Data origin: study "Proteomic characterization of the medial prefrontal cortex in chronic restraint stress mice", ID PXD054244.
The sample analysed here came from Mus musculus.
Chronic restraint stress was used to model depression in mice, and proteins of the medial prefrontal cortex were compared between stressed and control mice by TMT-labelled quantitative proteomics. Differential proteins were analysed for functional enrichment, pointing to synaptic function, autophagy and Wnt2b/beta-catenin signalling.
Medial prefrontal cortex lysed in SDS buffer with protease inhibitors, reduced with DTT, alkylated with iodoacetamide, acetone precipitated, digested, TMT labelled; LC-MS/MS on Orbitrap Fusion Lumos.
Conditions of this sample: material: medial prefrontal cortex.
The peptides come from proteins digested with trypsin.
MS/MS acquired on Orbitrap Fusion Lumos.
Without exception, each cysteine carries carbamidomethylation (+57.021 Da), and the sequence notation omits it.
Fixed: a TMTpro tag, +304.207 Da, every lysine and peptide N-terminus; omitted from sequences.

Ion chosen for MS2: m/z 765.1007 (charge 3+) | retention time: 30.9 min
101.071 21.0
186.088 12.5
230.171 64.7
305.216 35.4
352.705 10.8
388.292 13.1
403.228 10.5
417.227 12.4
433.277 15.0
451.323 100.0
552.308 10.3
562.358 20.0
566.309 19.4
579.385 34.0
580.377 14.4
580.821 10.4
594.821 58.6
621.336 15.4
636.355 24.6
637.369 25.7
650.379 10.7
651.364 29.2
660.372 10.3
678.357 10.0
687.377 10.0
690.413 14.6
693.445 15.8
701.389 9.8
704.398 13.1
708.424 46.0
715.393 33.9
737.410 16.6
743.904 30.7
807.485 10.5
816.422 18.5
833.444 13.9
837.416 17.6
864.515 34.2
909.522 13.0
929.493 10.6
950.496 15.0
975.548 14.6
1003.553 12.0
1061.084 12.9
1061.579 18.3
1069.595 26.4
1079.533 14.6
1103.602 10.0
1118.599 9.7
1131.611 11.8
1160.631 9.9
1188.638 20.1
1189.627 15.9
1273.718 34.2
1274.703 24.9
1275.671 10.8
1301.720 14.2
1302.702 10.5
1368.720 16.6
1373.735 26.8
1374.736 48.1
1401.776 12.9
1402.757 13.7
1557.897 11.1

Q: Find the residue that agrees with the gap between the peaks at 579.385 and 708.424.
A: The match is glutamate (E): gap 129.039, residue mass 129.043.

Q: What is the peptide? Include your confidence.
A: QRDELGQGLQGVEQK
Confidence: 0.99

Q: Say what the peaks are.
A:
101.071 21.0 Imm-Q
186.088 12.5 int. GQ
230.171 64.7 ?
305.216 35.4 whole tag
352.705 10.8 b3^2
388.292 13.1 ?
403.228 10.5 ?
417.227 12.4 b4^2
433.277 15.0 b1
451.323 100.0 y1
552.308 10.3 ?
562.358 20.0 y2-17
566.309 19.4 b7^2
579.385 34.0 y2
580.377 14.4 ?
580.821 10.4 ?
594.821 58.6 b8^2
621.336 15.4 ?
636.355 24.6 ?
637.369 25.7 ?
650.379 10.7 ?
651.364 29.2 b9^2
660.372 10.3 ?
678.357 10.0 ?
687.377 10.0 b3-17
690.413 14.6 y3-18
693.445 15.8 ?
701.389 9.8 ?
704.398 13.1 b3
708.424 46.0 y3
715.393 33.9 b10^2
737.410 16.6 ?
743.904 30.7 b11^2
807.485 10.5 ?
816.422 18.5 b4-17
833.444 13.9 b4
837.416 17.6 ?
864.515 34.2 y5
909.522 13.0 ?
929.493 10.6 ?
950.496 15.0 ?
975.548 14.6 y6-17
1003.553 12.0 b6
1061.084 12.9 ?
1061.579 18.3 ?
1069.595 26.4 ?
1079.533 14.6 ?
1103.602 10.0 ?
1118.599 9.7 ?
1131.611 11.8 b7
1160.631 9.9 a8
1188.638 20.1 b8
1189.627 15.9 ?
1273.718 34.2 y9-17
1274.703 24.9 ?
1275.671 10.8 ?
1301.720 14.2 b9
1302.702 10.5 ?
1368.720 16.6 ?
1373.735 26.8 ?
1374.736 48.1 ?
1401.776 12.9 ?
1402.757 13.7 ?
1557.897 11.1 ?

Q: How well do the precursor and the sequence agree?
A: The theoretical m/z is 765.0967, which gives an error of +5.2 ppm.

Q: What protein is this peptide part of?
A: Cytoskeleton-associated protein 4 (Ckap4, Q8BMK4), residues 126 to 140.

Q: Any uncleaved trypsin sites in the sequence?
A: It contains 1, located after R2.